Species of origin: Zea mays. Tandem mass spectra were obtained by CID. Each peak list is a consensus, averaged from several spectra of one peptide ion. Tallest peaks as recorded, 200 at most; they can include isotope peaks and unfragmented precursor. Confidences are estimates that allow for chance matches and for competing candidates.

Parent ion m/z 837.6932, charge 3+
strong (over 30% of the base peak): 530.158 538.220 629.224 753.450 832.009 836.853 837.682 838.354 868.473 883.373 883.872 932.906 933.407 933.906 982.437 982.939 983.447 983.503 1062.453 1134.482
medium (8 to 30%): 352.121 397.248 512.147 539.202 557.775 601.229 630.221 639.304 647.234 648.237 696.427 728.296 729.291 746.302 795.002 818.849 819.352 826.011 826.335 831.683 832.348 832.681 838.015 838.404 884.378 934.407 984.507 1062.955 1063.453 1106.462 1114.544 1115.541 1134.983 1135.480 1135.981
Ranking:
* ENGSC(cam)VVEDEDYMDDGSVIHLK (0.99)
Mods: carbamidomethylation on C5
Molecular formula: C103H159N27O42S2
Share of listed intensity explained: 84%
Matched peaks:
- y3, 397.248
- b5-H2O, 530.158
- y10²⁺, 557.775
- b6-H2O, 629.224
- b6-H2O+i, 630.221
- y11²⁺, 639.304
- b6, 647.234
- b6+i, 648.237
- y6, 696.427
- b7-H2O, 728.296
- b7, 746.302
- y7, 753.450
- y14²⁺, 818.849
- y14²⁺+i, 819.352
- precursor-H2O³⁺, 831.683
- precursor-H2O³⁺+i, 832.009
- precursor-H2O³⁺+2i, 832.348
- precursor-H2O³⁺+3i, 832.681
- precursor³⁺, 837.682
- precursor³⁺+i, 838.015
- precursor³⁺+2i, 838.354
- y8, 868.473
- y15²⁺, 883.373
- y15²⁺+i, 883.872
- y15²⁺+2i, 884.378
- y16²⁺, 932.906
- y16²⁺+i, 933.407
- y16²⁺+2i, 933.906
- y16²⁺+3i, 934.407
- y17²⁺, 982.437
- y17²⁺+i, 982.939
- y17²⁺+2i, 983.447
- y9, 983.503
- y9+i, 984.507
- y18²⁺, 1062.453
- y18²⁺+i, 1062.955
- y18²⁺+2i, 1063.453
- y10, 1114.544
- y10+i, 1115.541
- y20²⁺, 1134.482
- y20²⁺+i, 1134.983
- y20²⁺+2i, 1135.480
- y20²⁺+3i, 1135.981